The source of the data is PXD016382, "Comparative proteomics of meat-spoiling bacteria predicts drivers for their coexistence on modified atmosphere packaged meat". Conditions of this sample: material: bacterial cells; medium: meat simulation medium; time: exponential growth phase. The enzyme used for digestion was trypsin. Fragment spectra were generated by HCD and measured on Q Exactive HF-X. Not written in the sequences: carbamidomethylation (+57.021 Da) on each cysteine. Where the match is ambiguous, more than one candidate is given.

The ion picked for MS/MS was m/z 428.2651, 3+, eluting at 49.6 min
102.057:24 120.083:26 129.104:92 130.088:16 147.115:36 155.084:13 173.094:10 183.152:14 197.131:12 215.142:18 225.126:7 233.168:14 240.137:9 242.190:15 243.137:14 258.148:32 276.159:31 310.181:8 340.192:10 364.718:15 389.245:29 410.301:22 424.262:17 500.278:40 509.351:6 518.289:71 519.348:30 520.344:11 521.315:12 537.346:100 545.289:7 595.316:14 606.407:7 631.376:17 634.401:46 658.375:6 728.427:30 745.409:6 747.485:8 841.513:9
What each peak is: y1 +K 147.115; y2 +E 276.159; y3 +I 389.245; y4 +E 518.289; y5 +I 631.376; y6 +P 728.427; y6++ 364.718; y7 +L 841.513; y1-H2O 129.104; y1-NH3 130.088; y2-H2O 258.148; y4-H2O 500.278; b4-H2O 424.262; b5-H2O 537.346; b6-H2O 634.401; b7-H2O 747.485; a1 102.057; a2 173.094; int. IE-CO 215.142; int. IE-H2O 225.126; int. IK 242.190; int. IE 243.137; int. PIE 340.192
Rank 1: EAIKLPIEIEK [0.95]
Modifications: none | Precursor error: +14.8 ppm | Share of listed intensity explained: 76% | From protein: Uncharacterized protein (RAK27_14960, A0AAW9K5F7) | Location: 91-101 | Protein's organism: Carnobacterium maltaromaticum | Observed mass: 1281.773 Da